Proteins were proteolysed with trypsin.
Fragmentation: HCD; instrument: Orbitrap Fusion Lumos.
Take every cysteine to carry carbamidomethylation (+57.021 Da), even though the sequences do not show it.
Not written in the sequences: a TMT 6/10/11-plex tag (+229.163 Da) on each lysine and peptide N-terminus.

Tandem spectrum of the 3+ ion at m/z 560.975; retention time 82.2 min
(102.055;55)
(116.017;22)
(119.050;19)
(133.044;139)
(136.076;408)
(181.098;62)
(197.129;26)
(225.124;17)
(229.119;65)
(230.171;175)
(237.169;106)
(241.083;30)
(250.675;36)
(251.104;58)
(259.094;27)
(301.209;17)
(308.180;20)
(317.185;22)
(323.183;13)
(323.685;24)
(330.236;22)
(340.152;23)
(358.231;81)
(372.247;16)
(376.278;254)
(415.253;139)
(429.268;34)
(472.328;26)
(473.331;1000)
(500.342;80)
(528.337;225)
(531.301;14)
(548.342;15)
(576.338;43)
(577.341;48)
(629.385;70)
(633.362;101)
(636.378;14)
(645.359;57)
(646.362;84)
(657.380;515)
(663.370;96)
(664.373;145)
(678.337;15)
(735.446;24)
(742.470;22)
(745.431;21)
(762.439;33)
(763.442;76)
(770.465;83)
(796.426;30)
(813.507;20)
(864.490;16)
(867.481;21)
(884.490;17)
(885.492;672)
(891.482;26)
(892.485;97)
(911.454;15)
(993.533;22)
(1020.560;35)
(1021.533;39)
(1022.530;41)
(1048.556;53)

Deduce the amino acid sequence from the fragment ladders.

A neutral mass of 1679.903 Da follows from the precursor at m/z 560.975 with charge 3+.

Stepping through the y ions from the C-terminus, beginning from water plus a proton (19.018):
y1 376.278: +357.260 = K(+229.16)
y2 473.331: +97.053 = P
y3 633.362: +160.031 = C(+57.02)
y4 796.426: +163.064 = Y
y5 911.454: +115.028 = D
Step from the final y ion to the whole peptide (MH+): 769.46 = an unread stretch

The b ions, taken from the N-terminus, build up from a proton (1.007):
b1 358.231: +357.224 = Q with the terminal +229.16
b2 415.253: +57.022 = G
b3 528.337: +113.084 = L/I
b4 657.380: +129.043 = E
b5 770.465: +113.085 = L/I
b6 885.492: +115.027 = D
b7 1048.556: +163.064 = Y
From the last b ion to the whole peptide (MH+ - H2O): 614.34 = an unread stretch

Spectrum assigned to QGIEIDYCPK (calc. 1679.896 Da). These steps cannot tell L from I.

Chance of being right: 0.99
Explained peaks: immonium E (102.055) | immonium C(cam) (133.044) | immonium Y (136.076) | int(ID) (229.119) | tag ion (230.171) | y2^2+ (237.169) | y3^2+ (317.185) | a1 (330.236) | b1 (358.231) | y1 (376.278) | b2 (415.253) | y2 (473.331) | a3 (500.342) | b3 (528.337) | a4 (629.385) | y3 (633.362) | b4 (657.380) | a5 (742.470) | b5 (770.465) | y4 (796.426) | b6-18 (867.481) | b6 (885.492) | y5 (911.454) | a7 (1020.560) | b7 (1048.556)